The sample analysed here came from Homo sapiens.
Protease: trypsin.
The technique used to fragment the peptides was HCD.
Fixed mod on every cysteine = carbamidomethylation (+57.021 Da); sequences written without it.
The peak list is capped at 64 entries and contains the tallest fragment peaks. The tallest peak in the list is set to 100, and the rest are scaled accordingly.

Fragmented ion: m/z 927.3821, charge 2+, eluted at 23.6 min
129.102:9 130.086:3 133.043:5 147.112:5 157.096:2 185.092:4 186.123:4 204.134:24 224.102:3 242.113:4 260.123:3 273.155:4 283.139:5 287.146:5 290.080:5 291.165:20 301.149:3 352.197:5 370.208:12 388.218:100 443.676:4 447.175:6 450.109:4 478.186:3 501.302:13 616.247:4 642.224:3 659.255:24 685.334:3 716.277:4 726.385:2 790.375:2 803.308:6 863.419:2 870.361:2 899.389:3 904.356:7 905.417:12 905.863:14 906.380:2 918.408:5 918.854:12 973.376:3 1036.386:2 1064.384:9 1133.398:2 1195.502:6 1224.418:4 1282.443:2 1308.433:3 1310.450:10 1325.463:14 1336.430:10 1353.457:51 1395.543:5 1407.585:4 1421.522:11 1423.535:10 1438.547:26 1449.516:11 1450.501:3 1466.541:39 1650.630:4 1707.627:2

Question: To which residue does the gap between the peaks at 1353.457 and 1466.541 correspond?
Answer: Taking the difference yields 113.084, in agreement with leucine or isoleucine (L/I), residue mass 113.084.

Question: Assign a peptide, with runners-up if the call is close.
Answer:
* [Carbamyl]-SRCPDGSTCCELPSGK - 99%

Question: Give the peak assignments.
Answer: y1-H2O+ 129.102; y1-NH3+ 130.086; immonium C(cam) 133.043; y1+ 147.112; internal-PS-CO 157.096; internal-PS 185.092; y2-H2O+ 186.123; y2+ 204.134; internal-PSG-H2O 224.102; internal-PSG 242.113; y3-H2O+ 273.155; b2+ 287.146; internal-CE 290.080; y3+ 291.165; y4-H2O+ 370.208; y4+ 388.218; b8-H2O++ 443.676; b3+ 447.175; internal-CCE 450.109; y5+ 501.302; b5-NH3+ 642.224; b5+ 659.255; b6+ 716.277; y7+ 790.375; b7+ 803.308; b8+ 904.356; a9+ 1036.386; b9+ 1064.384; y11+ 1195.502; b10+ 1224.418; a11+ 1325.463; b11-NH3+ 1336.430; b11+ 1353.457; y13+ 1407.585; a12+ 1438.547; b12-NH3+ 1449.516; b12+ 1466.541; b14+ 1650.630

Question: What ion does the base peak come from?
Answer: Assignment for m/z 388.218: y4+, i.e. the last 4 residues (PSGK), charge 1+.

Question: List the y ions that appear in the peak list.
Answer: y1, y2, y3, y4, y5, y7, y11 and y13.

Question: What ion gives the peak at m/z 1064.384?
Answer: The peak at m/z 1064.384 is the ion b9+, which here means the first 9 residues (SRCPDGSTC), charge 1+.

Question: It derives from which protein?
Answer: Progranulin (GRN, P28799), residues 213 to 228.